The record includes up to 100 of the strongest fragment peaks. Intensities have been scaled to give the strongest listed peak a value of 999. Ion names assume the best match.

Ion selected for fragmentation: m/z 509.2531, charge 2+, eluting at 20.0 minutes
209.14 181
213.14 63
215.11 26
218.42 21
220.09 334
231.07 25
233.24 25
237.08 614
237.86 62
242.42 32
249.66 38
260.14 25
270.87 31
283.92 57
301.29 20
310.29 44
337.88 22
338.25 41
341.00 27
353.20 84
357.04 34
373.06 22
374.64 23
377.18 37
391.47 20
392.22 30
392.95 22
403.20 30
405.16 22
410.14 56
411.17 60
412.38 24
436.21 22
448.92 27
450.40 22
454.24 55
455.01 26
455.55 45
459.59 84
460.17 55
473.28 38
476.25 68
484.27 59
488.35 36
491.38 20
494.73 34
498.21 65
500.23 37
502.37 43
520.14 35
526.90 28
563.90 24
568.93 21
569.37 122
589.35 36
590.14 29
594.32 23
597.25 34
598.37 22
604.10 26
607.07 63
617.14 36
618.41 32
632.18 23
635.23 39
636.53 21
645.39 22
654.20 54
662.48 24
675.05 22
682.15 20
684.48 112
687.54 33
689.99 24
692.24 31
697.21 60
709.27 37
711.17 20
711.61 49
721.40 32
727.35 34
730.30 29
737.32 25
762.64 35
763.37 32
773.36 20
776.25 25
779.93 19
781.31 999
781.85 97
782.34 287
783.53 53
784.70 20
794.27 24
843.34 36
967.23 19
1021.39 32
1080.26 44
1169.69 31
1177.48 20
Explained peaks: y7 at 781.31, b2 at 237.08, a2 at 209.14, y5 at 569.37, y6 at 684.48, y8++ at 459.59, y4 at 498.21, y3 at 411.17, b5 at 520.14, y7-H2O at 763.37
Candidate: VHPDASTYK
ID confidence: near certain, 99%
Alternative assignments: none in contention
Mods: none | Chemical formula: C45H68N12O15 | Calculated mass: 1016.4927 Da | Precursor error: -1.0 ppm | Matched intensity: 39%

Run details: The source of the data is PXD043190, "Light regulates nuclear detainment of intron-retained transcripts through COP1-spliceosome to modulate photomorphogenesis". Species sampled: Arabidopsis thaliana. Experimental condition: genotype: DCS5 overexpression (YFP tag); treatment: immunoprecipitation bait DCS5 (YFP tag). Digestion enzyme: trypsin. Spectra from Orbitrap Fusion, fragmentation method HCD. Fragment tolerance: 0.5 m/z.